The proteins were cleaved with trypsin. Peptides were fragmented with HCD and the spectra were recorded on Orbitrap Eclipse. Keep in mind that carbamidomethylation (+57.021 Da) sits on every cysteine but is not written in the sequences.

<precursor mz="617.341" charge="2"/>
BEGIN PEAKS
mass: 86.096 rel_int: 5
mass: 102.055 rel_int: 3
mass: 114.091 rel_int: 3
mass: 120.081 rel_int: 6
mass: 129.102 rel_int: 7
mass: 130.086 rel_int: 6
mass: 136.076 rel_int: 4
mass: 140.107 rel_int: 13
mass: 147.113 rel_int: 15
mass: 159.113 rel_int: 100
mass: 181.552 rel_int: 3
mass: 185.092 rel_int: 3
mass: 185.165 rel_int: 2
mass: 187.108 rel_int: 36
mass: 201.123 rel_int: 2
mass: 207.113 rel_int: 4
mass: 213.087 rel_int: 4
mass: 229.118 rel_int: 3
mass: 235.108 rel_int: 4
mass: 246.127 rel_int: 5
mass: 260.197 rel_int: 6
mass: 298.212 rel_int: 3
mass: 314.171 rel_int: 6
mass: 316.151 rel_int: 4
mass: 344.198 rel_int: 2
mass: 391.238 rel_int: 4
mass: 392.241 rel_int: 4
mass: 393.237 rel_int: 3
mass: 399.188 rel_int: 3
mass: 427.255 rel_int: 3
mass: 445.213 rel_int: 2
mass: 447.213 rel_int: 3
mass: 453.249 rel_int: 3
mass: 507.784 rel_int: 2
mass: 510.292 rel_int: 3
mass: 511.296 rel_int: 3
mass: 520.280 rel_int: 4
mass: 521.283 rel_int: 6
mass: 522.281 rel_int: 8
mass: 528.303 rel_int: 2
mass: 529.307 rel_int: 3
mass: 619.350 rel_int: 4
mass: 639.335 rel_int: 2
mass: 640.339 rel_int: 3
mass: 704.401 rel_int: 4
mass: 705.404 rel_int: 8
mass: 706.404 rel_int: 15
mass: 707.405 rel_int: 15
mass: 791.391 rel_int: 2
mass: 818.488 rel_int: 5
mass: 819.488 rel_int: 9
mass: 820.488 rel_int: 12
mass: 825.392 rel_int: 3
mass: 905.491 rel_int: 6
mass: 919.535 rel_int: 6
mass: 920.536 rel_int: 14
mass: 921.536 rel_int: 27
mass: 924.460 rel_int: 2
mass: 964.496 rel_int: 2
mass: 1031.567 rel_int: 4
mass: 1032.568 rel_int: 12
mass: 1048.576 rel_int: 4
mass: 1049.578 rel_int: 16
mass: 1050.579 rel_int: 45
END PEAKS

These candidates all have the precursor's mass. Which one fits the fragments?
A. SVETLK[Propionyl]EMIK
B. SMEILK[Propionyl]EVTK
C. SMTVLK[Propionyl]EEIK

Best fit: A

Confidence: 90%
Identified fragments: 86.10 = L/I immonium; 102.06 = E immonium; 129.10 = y1-18; 130.09 = y1-17; 147.11 = y1; 159.11 = a2; 187.11 = b2; 260.20 = y2; 316.15 = b3; 391.24 = y3; 399.19 = b4-18; 427.26 = LK[Propionyl]E internal; 445.21 = K[Propionyl]EM internal; 520.28 = y4; 528.30 = ETLK[Propionyl] internal; 704.40 = y5